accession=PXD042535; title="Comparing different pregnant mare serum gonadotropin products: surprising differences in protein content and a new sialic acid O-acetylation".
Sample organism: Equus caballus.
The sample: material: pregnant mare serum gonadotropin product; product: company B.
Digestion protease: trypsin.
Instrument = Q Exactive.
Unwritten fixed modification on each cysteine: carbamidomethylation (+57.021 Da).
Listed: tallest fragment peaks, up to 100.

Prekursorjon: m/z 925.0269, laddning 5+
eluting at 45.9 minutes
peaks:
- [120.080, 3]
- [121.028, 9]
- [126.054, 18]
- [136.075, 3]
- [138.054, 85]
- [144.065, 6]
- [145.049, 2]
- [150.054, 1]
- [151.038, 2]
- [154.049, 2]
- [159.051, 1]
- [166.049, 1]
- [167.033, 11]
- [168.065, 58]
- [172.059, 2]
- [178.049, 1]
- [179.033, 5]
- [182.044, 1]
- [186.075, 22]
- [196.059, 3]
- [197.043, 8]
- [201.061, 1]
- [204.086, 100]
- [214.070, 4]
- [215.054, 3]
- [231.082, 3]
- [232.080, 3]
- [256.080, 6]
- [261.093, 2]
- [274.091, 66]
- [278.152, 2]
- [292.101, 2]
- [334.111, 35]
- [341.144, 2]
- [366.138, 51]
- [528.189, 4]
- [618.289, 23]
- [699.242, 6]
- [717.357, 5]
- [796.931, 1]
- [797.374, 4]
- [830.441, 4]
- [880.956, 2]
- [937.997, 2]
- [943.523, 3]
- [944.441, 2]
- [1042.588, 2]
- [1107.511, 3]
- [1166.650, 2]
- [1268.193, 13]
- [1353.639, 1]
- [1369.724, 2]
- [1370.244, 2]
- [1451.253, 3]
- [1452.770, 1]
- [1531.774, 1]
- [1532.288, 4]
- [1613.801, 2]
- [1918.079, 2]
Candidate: VGQLQLSHNLSLVILVPQDMK carrying about 2288 Da of N-glycan of unsettled composition, taking the precursor as the M+1 isotope peak
Assignment confidence: strong, 90%
Not ruled out: nothing close
Observed mass: 4620.098 Da
Peak assignments:
- HexNAc fragment oxonium, 138.054
- HexNAc fragment oxonium, 144.065
- HexNAc-2H2O oxonium, 168.065
- HexNAc-H2O oxonium, 186.075
- HexNAc oxonium, 204.086
- NeuAc-H2O oxonium, 274.091
- y2, 278.152
- NeuAc oxonium, 292.101
- internal PQD, 341.144
- HexHexNAc oxonium, 366.138
- Hex2HexNAc oxonium, 528.189
- y5, 618.289
- y6, 717.357
- y7, 830.441
- y8, 943.523
- y9, 1042.588
- Y0^2+, 1166.650
- Y1^2+, 1268.193
- Y2^2+, 1369.724
- Y4^2+, 1531.774
- Y4^2+ isotope, 1532.288